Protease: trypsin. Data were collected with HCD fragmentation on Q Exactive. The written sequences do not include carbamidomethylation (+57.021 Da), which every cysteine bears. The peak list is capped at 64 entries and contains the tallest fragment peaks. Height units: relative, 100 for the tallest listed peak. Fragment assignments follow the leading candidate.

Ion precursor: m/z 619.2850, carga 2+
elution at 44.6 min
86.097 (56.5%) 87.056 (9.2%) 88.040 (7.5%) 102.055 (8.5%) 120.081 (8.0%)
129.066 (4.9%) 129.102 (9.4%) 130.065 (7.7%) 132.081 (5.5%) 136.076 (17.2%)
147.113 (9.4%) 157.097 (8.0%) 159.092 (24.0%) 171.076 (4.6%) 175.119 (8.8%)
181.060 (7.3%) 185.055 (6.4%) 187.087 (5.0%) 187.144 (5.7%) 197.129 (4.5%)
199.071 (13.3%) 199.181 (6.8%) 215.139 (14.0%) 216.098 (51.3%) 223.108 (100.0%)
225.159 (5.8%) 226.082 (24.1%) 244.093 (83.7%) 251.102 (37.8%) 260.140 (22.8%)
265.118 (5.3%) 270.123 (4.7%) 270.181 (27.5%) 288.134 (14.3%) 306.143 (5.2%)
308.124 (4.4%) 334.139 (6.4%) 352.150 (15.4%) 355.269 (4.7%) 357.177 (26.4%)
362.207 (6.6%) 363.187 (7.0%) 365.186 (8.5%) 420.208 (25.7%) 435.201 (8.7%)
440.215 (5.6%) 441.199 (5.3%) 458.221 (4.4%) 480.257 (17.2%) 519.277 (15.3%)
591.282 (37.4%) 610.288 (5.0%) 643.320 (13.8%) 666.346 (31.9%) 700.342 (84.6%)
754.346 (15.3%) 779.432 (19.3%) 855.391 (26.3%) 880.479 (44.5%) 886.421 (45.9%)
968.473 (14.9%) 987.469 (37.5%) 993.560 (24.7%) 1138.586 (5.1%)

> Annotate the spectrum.
a2 = 223.108, y6 = 700.342, y7 = 886.421, b2 = 251.102, y8 = 987.469, immonium W = 159.092, immonium Y = 136.076, y4 = 480.257, b3 = 352.150, SFA-H2O internal = 288.134, y5 = 643.320, y1 = 175.119, y7-NH3++ = 435.201, immonium F = 120.081, b3-H2O = 334.139, SFA internal = 306.143, GYS internal = 308.124

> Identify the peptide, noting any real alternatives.
#1 SYTWGYSFAR: 99%
Likely also present: NEITLFVGSEK [z=2] - y1 = 147.113, b2 = 244.093, b3 = 357.177, y3 = 363.187, y4 = 420.208, b4 = 458.221, y5 = 519.277, y6 = 666.346, y7 = 779.432, y8 = 880.479, y9 = 993.560